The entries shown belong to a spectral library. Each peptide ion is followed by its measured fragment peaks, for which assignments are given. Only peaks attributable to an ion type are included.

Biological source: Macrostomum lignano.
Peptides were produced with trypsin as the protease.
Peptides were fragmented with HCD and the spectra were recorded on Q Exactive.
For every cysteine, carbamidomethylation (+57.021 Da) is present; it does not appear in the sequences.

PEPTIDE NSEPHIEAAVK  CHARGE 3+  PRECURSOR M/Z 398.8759
mz = 129.1025 | relInt = 1000 | id = y1-H2O
mz = 147.1129 | relInt = 587 | id = y1
mz = 110.0718 | relInt = 534 | id = imm. H
mz = 432.7510 | relInt = 501 | id = y8++
mz = 130.0865 | relInt = 436 | id = y1-NH3
mz = 384.2245 | relInt = 386 | id = y7++
mz = 630.3826 | relInt = 255 | id = y6
mz = 102.0555 | relInt = 246 | id = imm. E
mz = 185.0559 | relInt = 195 | id = b2-NH3
mz = 517.2983 | relInt = 148 | id = y5
mz = 388.2559 | relInt = 142 | id = y4
mz = 246.1813 | relInt = 132 | id = y2
mz = 488.2675 | relInt = 108 | id = y9-H2O++
mz = 619.3212 | relInt = 102 | id = PHIEAA internal
mz = 317.2189 | relInt = 96 | id = y3
mz = 174.0875 | relInt = 82 | id = a2
mz = 202.0824 | relInt = 67 | id = b2
Probability: 99%

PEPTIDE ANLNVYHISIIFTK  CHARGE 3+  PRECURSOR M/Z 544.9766
mz = 186.0872 | relInt = 1000 | id = b2
mz = 120.0809 | relInt = 845 | id = imm. F
mz = 169.0606 | relInt = 554 | id = b2-NH3
mz = 110.0716 | relInt = 546 | id = imm. H
mz = 248.1602 | relInt = 538 | id = y2
mz = 147.1127 | relInt = 458 | id = y1
mz = 708.4282 | relInt = 415 | id = y6
mz = 395.2283 | relInt = 388 | id = y3
mz = 129.1023 | relInt = 381 | id = y1-H2O
mz = 821.5126 | relInt = 357 | id = y7
mz = 479.7892 | relInt = 322 | id = y8++
mz = 158.0922 | relInt = 248 | id = a2
mz = 958.5713 | relInt = 239 | id = y8
mz = 130.0863 | relInt = 234 | id = y1-NH3
mz = 136.0755 | relInt = 228 | id = imm. Y
mz = 561.3203 | relInt = 165 | id = y9++
mz = 508.3123 | relInt = 154 | id = y4
mz = 230.1494 | relInt = 147 | id = y2-H2O
mz = 1121.6377 | relInt = 132 | id = y9
mz = 400.1970 | relInt = 130 | id = VYH internal
Probability: 99%

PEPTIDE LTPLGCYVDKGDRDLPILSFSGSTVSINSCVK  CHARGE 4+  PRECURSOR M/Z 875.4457
mz = 120.0809 | relInt = 1000 | id = imm. F
mz = 807.4029 | relInt = 671 | id = y7
mz = 187.1441 | relInt = 420 | id = a2
mz = 215.1392 | relInt = 276 | id = b2
mz = 607.2867 | relInt = 269 | id = y5
mz = 906.4718 | relInt = 255 | id = y8
mz = 183.1492 | relInt = 225 | id = PL-CO internal
mz = 173.1286 | relInt = 179 | id = LS-CO internal
mz = 720.3704 | relInt = 165 | id = y6
mz = 493.2431 | relInt = 150 | id = y4
mz = 207.1129 | relInt = 140 | id = SF-CO internal
mz = 211.1441 | relInt = 137 | id = PL internal
mz = 147.1127 | relInt = 112 | id = y1
mz = 1151.5717 | relInt = 104 | id = y11
mz = 406.2111 | relInt = 99 | id = y3
mz = 1048.5466 | relInt = 93 | id = b19-H2O++
mz = 1007.5187 | relInt = 90 | id = y9
mz = 201.1232 | relInt = 86 | id = LS internal
mz = 235.1072 | relInt = 85 | id = SF internal
mz = 1238.6058 | relInt = 70 | id = y12
mz = 957.4941 | relInt = 67 | id = b17++
mz = 130.0863 | relInt = 66 | id = y1-NH3
mz = 294.1810 | relInt = 65 | id = b3-H2O
mz = 1057.5511 | relInt = 63 | id = b19++
mz = 246.1810 | relInt = 62 | id = y2
mz = 1094.5466 | relInt = 59 | id = y10
mz = 268.1649 | relInt = 58 | id = PLG internal
mz = 304.1291 | relInt = 50 | id = SFS-H2O internal
mz = 129.1022 | relInt = 50 | id = y1-H2O
mz = 145.0607 | relInt = 45 | id = SG internal
mz = 217.0974 | relInt = 43 | id = SF-H2O internal
mz = 428.1961 | relInt = 41 | id = PLGC internal
mz = 1014.0321 | relInt = 39 | id = b18++
mz = 322.1396 | relInt = 37 | id = SFS internal
mz = 362.1125 | relInt = 34 | id = NSC internal
Probability: 99%

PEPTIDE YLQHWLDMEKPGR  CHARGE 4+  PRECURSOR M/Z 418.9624
mz = 136.0759 | relInt = 1000 | id = imm. Y
mz = 329.1931 | relInt = 487 | id = y3
mz = 110.0718 | relInt = 231 | id = imm. H
mz = 175.1192 | relInt = 202 | id = y1
mz = 159.0918 | relInt = 183 | id = imm. W
mz = 249.1600 | relInt = 141 | id = a2
mz = 457.2877 | relInt = 120 | id = y4
mz = 104.0534 | relInt = 92 | id = imm. M
mz = 832.3997 | relInt = 74 | id = y7
mz = 102.0556 | relInt = 61 | id = imm. E
mz = 586.3298 | relInt = 56 | id = y5
mz = 324.1449 | relInt = 55 | id = HW internal
mz = 232.1413 | relInt = 51 | id = y2
mz = 296.1511 | relInt = 47 | id = HW-CO internal
mz = 717.3696 | relInt = 45 | id = y6
mz = 379.2091 | relInt = 45 | id = LQH internal
mz = 165.1006 | relInt = 44 | id = y3++
mz = 359.1896 | relInt = 42 | id = y6++
mz = 945.4833 | relInt = 41 | id = y8
mz = 312.1667 | relInt = 38 | id = y3-NH3
mz = 423.5451 | relInt = 35 | id = y10+++
mz = 277.1537 | relInt = 32 | id = b2
mz = 416.7032 | relInt = 32 | id = y7++
mz = 552.2605 | relInt = 32 | id = HWLD internal
mz = 158.0925 | relInt = 31 | id = y1-NH3
mz = 101.0715 | relInt = 29 | id = imm. Q
Probability: 99%

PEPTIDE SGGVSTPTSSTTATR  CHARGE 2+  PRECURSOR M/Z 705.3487
mz = 921.4651 | relInt = 1000 | id = y9
mz = 1109.5436 | relInt = 379 | id = y11
mz = 404.1967 | relInt = 373 | id = y8-NH3++
mz = 273.1561 | relInt = 337 | id = a4
mz = 202.0826 | relInt = 323 | id = b3
mz = 301.1510 | relInt = 171 | id = b4
mz = 1022.5146 | relInt = 135 | id = y10
mz = 175.1187 | relInt = 83 | id = y1
mz = 461.2374 | relInt = 80 | id = y9++
mz = 723.3635 | relInt = 77 | id = y7
mz = 824.4108 | relInt = 61 | id = y8
mz = 145.0606 | relInt = 57 | id = b2
mz = 903.4539 | relInt = 49 | id = y9-H2O
mz = 636.3318 | relInt = 46 | id = y6
mz = 471.2210 | relInt = 38 | id = b6-H2O
mz = 244.1298 | relInt = 32 | id = GVS internal
Probability: 99%